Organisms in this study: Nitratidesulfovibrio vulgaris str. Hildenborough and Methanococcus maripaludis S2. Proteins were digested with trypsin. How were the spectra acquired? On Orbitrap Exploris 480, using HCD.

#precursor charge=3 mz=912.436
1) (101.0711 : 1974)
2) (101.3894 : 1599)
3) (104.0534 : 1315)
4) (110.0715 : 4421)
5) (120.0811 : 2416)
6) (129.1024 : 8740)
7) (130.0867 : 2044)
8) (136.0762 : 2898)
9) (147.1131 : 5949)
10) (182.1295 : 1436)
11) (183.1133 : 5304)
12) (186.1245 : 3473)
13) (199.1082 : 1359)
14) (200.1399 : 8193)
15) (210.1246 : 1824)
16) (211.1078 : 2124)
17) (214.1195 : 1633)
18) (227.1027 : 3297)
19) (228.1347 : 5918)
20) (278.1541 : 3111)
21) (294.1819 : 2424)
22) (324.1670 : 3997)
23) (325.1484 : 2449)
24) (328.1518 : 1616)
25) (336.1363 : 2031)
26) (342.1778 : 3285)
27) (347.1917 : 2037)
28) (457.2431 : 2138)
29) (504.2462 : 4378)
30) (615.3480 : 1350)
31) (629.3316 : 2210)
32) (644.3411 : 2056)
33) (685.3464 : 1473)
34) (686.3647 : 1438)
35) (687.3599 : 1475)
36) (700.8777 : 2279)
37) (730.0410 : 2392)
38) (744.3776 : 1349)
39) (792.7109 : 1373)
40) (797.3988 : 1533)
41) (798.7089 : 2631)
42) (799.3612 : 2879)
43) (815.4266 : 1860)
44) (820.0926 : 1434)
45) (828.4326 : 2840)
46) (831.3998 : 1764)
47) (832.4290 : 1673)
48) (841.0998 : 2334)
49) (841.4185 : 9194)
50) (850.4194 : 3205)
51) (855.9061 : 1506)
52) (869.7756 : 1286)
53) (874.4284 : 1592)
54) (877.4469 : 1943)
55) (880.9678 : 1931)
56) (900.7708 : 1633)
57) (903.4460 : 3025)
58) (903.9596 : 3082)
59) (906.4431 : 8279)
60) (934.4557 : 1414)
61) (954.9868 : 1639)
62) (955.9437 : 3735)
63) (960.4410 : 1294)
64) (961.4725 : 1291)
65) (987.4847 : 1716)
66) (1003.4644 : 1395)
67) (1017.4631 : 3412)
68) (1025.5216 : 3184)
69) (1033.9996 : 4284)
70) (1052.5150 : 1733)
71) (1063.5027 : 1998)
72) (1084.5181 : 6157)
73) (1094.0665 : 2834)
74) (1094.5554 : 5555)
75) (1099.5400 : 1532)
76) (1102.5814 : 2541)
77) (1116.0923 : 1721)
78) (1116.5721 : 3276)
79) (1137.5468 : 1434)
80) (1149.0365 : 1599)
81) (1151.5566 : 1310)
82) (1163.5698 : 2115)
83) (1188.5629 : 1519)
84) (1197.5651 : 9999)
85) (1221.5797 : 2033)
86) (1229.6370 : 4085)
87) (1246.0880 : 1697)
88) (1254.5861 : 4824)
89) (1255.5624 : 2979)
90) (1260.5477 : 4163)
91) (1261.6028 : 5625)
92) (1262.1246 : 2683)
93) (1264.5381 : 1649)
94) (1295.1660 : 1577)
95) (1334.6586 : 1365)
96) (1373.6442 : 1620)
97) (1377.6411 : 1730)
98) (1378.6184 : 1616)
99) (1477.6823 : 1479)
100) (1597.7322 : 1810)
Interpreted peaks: 147.1131 -> y1; 294.1819 -> y2; 457.2431 -> y3; 629.3316 -> y5; 831.3998 -> y7; 960.4410 -> y8; 1017.4631 -> y9; 1260.5477 -> y11; 1373.6442 -> y12; 1597.7322 -> y14; 799.3612 -> y14(2+); 855.9061 -> y15(2+); 955.9437 -> y17(2+); 1033.9996 -> y19(2+); 1084.5181 -> y20(2+); 1149.0365 -> y21(2+); 1197.5651 -> y22(2+); 798.7089 -> y22(3+); 1254.5861 -> y23(2+); 228.1347 -> b2; 342.1778 -> b3; 1221.5797 -> b23(2+); 129.1024 -> y1-18; 130.0867 -> y1-17; 1188.5629 -> y22-18(2+); 1246.0880 -> y23-17(2+); 210.1246 -> b2-18; 211.1078 -> b2-17; 324.1670 -> b3-18; 325.1484 -> b3-17; 101.0711 -> a1; 200.1399 -> a2; 906.4431 -> prec-18(3+); 186.1245 -> VN-28 internal; 199.1082 -> PE-28 internal; 214.1195 -> VN internal; 227.1027 -> PE internal; 328.1518 -> PET internal; 110.0715 -> imm H; 120.0811 -> imm F; 136.0762 -> imm Y
Peptide candidates:
* QVNPETGVAEISHLNEGESDTAYFK (99%)
Mods: none; Calculated mass: 2734.2722 Da; Matched intensity: 51%; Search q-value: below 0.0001; From protein: Uncharacterized protein (MMP0636, Q6LZJ1); Location: 83-107; Organism: Methanococcus maripaludis